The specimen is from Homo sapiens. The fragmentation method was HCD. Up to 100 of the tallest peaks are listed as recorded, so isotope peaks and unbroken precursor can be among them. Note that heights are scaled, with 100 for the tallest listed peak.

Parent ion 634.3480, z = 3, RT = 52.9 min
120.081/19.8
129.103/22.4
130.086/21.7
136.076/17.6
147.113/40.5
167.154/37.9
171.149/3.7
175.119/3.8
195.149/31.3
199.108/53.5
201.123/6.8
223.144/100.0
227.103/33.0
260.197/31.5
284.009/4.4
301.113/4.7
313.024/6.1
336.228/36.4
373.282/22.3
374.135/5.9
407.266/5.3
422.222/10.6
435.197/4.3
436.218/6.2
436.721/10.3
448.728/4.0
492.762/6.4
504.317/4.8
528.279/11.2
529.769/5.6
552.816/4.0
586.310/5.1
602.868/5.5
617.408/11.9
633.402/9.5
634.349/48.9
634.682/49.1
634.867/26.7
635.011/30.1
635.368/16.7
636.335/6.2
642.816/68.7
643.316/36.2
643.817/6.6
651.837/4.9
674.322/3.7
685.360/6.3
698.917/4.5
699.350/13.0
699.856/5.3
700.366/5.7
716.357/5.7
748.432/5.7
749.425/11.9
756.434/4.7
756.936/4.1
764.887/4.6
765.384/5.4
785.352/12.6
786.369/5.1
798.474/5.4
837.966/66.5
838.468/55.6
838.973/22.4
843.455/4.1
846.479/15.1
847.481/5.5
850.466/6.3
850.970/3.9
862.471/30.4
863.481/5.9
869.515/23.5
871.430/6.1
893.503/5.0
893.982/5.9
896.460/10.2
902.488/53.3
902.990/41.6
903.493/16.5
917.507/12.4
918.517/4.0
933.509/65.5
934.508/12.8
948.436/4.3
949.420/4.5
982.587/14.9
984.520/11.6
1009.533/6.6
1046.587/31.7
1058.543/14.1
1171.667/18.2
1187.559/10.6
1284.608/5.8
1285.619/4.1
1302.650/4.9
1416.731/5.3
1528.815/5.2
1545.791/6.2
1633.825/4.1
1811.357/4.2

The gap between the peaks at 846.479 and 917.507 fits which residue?
The gap is 71.028, which matches alanine (A), residue mass 71.037.

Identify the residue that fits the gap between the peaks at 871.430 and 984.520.
The distance between the peaks is 113.090, which fits the residue mass of leucine or isoleucine (L/I), 113.084.

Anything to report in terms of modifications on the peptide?
Yes, it carries deamidation on N4.

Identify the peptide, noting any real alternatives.
PEYN[+0.9840]RPLLANDLMLIK
Match probability: 0.99

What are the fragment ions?
129.103 y1-H2O, 130.086 y1-NH3, 136.076 imm Y, 147.113 y1, 199.108 a2, 227.103 b2, 260.197 y2, 301.113 internal AND, 373.282 y3, 435.197 internal YN[+0.9840]R, 436.218 b7²⁺, 492.762 b8²⁺, 504.317 y4, 528.279 b9²⁺, 617.408 y5, 634.349 parent³⁺, 634.682 parent³⁺ 13C, 635.011 parent³⁺ 13C2, 642.816 b11²⁺, 643.316 b11²⁺ 13C, 643.817 b11²⁺ 13C2, 698.917 y12²⁺, 699.350 b12²⁺, 699.856 b12²⁺ 13C, 756.434 y13²⁺, 756.936 y13²⁺ 13C, 764.887 b13²⁺, 765.384 b13²⁺ 13C, 837.966 y14²⁺, 838.468 y14²⁺ 13C, 838.973 y14²⁺ 13C2, 846.479 y7, 847.481 y7 13C, 871.430 b7, 893.982 y15-NH3²⁺, 902.488 y15²⁺, 902.990 y15²⁺ 13C, 903.493 y15²⁺ 13C2, 917.507 y8, 918.517 y8 13C, 984.520 b8, 1284.608 b11, 1285.619 b11 13C

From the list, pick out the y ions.
y1, y2, y3, y4, y5, y7, y8, y12, y13, y14 and y15.

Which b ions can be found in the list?
b2, b7, b8, b9, b11, b12 and b13.

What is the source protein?
Kallikrein-4 (KLK4, Q9Y5K2), residues 106 to 121.